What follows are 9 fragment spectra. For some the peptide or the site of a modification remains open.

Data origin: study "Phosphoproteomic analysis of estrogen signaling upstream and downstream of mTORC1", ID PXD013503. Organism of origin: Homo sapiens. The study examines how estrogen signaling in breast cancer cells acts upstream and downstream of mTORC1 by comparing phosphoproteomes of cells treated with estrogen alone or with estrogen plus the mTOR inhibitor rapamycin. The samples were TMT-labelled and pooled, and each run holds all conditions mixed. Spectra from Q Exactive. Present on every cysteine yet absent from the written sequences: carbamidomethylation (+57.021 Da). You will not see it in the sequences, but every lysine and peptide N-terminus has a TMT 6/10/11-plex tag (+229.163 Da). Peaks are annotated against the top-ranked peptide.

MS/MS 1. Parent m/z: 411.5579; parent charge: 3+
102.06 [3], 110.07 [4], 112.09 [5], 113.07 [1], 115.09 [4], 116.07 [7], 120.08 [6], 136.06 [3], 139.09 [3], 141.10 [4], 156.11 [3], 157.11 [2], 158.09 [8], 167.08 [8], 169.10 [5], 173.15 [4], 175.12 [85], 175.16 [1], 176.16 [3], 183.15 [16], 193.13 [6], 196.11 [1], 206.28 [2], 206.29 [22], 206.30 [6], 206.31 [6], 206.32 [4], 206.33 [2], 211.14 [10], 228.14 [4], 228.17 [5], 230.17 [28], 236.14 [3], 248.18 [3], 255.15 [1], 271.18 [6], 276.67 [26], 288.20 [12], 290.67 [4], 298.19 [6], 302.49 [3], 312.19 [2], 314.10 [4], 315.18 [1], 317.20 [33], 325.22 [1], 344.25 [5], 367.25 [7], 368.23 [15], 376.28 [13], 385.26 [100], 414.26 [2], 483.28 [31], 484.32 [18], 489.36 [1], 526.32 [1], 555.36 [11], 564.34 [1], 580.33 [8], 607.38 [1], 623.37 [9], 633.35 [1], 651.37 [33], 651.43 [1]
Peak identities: y3 385.26; y1 175.12; b5-H3PO4 651.37; b1 317.20; b3-H3PO4 483.28; intact tag 230.17; y4 484.32; int PL-CO 183.15; y3-NH3 368.23; y2 288.20; y5 555.36; int PL 211.14; b4-H3PO4 580.33; y1-NH3 158.09; y3-H2O 367.25; y2-NH3 271.18; y3 2+ 193.13; immonium R-NH3 112.09; int PA 169.10; int PA-CO 141.10; y1-H2O 157.11; b2 414.26
Putative IDs:
* SPS(ph)PAVPLR, probability 99%
Elemental formula: C49[13C]4H91N13[15N]O17P; Measured neutral mass: 1231.652 Da

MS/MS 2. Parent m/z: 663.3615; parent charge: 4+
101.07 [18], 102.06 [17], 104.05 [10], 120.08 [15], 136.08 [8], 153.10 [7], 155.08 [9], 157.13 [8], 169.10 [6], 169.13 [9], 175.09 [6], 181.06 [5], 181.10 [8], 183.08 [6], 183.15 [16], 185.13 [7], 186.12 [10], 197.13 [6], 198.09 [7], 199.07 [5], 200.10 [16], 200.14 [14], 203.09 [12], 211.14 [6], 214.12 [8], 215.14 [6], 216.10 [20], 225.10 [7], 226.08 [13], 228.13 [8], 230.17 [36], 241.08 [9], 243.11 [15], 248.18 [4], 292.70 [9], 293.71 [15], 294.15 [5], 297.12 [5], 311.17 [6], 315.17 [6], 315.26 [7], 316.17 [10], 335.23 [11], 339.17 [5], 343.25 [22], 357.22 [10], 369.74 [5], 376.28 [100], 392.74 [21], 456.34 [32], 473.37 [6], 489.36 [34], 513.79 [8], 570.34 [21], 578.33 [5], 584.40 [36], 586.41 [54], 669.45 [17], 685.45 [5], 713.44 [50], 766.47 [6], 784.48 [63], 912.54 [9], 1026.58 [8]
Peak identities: y1 376.28; b5 784.48; y3 586.41; b4 713.44; b3 584.40; intact tag 230.17; y2 489.36; b2 456.34; b1 343.25; y5-H3PO4 2+ 392.74; int TN 216.10; immonium Q 101.07; y4-H3PO4 669.45; immonium E 102.06; int PL-CO 183.15; int AQ 200.10; y3 2+ 293.71; int QN 243.11; int NL-CO 200.14; int MA 203.09; y4-H3PO4 2+ 335.23; int NV-CO 186.12; int LMA 316.17; immonium M 104.05; b6 912.54; int NL 228.13; int AL-CO 157.13; int NV 214.12; b7 1026.58; int AL 185.13; a1 315.26; int TN-H2O 198.09; int TNV 315.17; int PL 211.14; int LT-H2O 197.13; b5-H2O 766.47; int MA-CO 175.09; int LT 215.14; a4 685.45
Putative IDs:
* ILQEAQNLMALTNVDT(ph)PLK, probability 98%
Elemental formula: C108[13C]8H199N26[15N]2O37PS; Measured neutral mass: 2649.417 Da

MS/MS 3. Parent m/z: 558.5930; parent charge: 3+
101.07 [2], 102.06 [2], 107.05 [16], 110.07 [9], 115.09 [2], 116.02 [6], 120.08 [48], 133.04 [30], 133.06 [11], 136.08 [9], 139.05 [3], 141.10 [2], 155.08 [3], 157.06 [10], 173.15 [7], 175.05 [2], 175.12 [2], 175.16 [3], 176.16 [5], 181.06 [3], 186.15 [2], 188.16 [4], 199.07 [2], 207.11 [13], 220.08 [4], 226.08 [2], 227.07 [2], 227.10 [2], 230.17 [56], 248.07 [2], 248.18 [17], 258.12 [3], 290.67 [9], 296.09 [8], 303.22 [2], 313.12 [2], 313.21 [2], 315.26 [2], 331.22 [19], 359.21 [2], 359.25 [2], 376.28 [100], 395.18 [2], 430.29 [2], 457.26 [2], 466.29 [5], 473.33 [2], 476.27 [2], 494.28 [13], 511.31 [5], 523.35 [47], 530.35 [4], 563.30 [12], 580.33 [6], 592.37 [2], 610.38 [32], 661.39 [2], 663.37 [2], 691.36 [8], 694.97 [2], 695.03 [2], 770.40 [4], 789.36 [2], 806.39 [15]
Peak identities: y1 376.28; intact tag 230.17; immonium F 120.08; y2 523.35; y3 610.38; immonium C(cam) 133.04; b1 331.22; b5-H3PO4 806.39; b2 494.28; b3-H3PO4 563.30; immonium Y 136.08; b4-H3PO4 691.36; a2 466.29; y4 770.40; int CS-CO 220.08; immonium Q 101.07; y1-NH3 359.25; y3-H2O 592.37; b2-H2O 476.27; int CS 248.07; a1 303.22
Putative IDs:
* TYS(ph)QDCSFK, probability 99%
Elemental formula: C64[13C]8H111N14[15N]2O25PS; Measured neutral mass: 1672.757 Da

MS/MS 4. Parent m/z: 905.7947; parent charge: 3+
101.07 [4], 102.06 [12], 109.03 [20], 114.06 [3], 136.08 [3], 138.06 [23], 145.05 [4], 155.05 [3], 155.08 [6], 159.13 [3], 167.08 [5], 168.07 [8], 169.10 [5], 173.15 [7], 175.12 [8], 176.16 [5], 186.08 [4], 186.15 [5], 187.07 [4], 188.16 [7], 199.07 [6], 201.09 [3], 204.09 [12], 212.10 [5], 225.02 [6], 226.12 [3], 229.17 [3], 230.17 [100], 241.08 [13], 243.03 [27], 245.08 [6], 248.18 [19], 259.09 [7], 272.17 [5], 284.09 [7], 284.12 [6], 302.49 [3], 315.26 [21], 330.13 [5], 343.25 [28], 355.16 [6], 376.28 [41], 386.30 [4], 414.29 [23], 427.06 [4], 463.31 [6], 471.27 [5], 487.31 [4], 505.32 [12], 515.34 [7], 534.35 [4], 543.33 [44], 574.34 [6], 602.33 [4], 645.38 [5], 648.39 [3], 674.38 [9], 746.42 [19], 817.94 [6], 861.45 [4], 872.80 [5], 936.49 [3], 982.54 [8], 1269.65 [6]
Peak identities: none
Putative IDs: not identified
Measured neutral mass: 2714.362 Da

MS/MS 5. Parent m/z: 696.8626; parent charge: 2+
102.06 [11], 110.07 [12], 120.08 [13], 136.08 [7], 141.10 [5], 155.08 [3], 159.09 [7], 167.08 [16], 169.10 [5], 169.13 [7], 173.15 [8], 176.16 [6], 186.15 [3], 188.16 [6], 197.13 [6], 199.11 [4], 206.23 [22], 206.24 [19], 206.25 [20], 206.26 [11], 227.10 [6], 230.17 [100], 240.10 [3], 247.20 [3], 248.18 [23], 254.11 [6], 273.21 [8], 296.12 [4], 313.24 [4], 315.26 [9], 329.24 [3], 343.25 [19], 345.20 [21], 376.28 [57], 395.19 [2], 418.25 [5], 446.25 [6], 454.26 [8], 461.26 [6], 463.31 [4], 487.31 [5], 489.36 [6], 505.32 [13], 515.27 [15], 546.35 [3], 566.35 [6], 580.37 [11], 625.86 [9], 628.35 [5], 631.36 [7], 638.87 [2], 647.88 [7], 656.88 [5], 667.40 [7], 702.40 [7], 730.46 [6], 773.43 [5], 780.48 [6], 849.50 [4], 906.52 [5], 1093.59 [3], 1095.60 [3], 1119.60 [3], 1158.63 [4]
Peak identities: intact tag 230.17; y1 376.28; b1 345.20; b3-H3PO4 515.27; immonium F 120.08; y3 580.37; prec-H3PO4 2+ 647.88; y4 667.40; b2 446.25; y5 780.48; b4-H3PO4 628.35; a2 418.25; y6-H3PO4 849.50
Putative IDs:
* DTS(ph)LSGFK, probability 99%
Elemental formula: C53[13C]8H100N11[15N]2O21P; Measured neutral mass: 1391.711 Da

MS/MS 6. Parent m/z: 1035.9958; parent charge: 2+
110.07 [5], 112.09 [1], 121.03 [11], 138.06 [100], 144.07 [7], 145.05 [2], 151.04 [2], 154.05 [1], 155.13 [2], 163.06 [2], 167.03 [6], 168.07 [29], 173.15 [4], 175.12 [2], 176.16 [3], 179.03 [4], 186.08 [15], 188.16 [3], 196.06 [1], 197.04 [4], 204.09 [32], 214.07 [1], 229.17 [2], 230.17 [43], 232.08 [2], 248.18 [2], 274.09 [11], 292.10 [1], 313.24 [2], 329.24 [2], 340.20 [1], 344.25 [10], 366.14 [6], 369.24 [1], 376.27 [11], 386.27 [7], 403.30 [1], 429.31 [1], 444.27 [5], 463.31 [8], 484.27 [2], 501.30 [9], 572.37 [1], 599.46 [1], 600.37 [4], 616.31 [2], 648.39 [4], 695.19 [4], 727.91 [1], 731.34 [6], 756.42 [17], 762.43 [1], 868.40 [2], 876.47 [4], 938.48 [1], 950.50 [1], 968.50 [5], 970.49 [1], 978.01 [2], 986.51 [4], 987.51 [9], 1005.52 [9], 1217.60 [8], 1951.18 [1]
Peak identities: intact tag 230.17; b5-H3PO4 756.42; y1 376.27; b2 501.30; y7-H2O 987.51; y7 1005.52; y9 1217.60; y2 463.31; b1 386.27; b7-H3PO4 968.50; y6 876.47; b3 600.37; y4 648.39; b2-NH3 484.27; a3 572.37; y5 762.43; immonium R-NH3 112.09
Putative IDs:
* RDVSS(ph)PDENNGQSK, probability 85%
* RDVS(ph)SPDENNGQSK, probability 15%
Elemental formula: C75[13C]8H138N23[15N]2O34P; Measured neutral mass: 2069.977 Da

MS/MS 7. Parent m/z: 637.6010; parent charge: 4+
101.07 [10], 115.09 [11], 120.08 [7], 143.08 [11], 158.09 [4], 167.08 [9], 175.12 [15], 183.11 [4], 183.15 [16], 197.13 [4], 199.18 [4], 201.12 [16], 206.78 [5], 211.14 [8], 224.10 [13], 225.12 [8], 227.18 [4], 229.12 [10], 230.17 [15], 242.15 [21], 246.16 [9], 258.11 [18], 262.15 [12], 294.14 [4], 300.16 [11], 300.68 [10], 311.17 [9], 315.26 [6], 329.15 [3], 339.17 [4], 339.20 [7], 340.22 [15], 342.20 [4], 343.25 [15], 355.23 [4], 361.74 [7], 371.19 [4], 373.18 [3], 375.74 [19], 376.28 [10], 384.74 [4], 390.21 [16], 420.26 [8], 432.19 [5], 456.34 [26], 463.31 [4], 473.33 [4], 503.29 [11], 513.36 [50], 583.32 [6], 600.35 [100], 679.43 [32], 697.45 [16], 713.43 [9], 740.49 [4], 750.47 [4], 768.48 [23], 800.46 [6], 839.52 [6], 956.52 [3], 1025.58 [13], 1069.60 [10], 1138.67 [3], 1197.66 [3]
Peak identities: none
Putative IDs: no peptide assigned
Measured neutral mass: 2546.375 Da

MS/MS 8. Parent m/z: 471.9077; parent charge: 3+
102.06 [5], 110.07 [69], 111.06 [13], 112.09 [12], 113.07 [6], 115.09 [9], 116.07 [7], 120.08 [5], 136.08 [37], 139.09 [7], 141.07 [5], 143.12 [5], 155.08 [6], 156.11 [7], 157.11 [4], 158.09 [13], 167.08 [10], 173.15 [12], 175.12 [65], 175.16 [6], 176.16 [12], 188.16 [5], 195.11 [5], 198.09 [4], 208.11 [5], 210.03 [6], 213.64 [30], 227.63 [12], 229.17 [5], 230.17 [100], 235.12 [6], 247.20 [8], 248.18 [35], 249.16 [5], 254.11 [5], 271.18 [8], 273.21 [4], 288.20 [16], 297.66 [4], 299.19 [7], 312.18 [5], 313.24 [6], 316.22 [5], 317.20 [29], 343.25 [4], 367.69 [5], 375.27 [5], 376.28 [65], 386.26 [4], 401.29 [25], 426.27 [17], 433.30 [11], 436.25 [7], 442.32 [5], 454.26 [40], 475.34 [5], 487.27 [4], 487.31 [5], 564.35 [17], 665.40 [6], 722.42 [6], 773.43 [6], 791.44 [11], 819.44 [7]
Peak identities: intact tag 230.17; immonium H 110.07; y1 175.12; b2 454.26; immonium Y 136.08; b1 317.20; y3 401.29; y4 564.35; a2 426.27; y2 288.20; y1-NH3 158.09; b2 2+ 227.63; immonium R-NH3 112.09; y7-H3PO4 791.44; y2-NH3 271.18; b2-H2O 436.25; y6 722.42; y5 665.40; y1-H2O 157.11; b4-H3PO4 2+ 297.66
Putative IDs:
* SHAS(ph)GTYLIR, probability 98%
Elemental formula: C56[13C]4H98N16[15N]O20P; Measured neutral mass: 1412.701 Da

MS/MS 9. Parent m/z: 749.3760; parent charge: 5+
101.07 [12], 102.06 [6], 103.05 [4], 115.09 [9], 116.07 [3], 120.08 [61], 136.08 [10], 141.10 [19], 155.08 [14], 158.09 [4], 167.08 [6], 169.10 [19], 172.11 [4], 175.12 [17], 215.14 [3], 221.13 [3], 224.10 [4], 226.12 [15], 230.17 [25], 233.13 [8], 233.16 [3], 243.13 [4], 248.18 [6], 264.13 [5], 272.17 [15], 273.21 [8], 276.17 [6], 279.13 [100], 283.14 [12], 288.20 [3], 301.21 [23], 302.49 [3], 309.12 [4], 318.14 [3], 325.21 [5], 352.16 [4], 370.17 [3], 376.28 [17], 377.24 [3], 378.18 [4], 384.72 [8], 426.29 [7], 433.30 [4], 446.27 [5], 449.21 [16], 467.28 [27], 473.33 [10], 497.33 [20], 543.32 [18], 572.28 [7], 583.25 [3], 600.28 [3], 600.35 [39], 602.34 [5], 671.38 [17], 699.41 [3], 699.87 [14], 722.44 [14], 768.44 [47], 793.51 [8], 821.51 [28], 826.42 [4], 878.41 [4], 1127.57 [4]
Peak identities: none
Putative IDs: unknown
Measured neutral mass: 3741.844 Da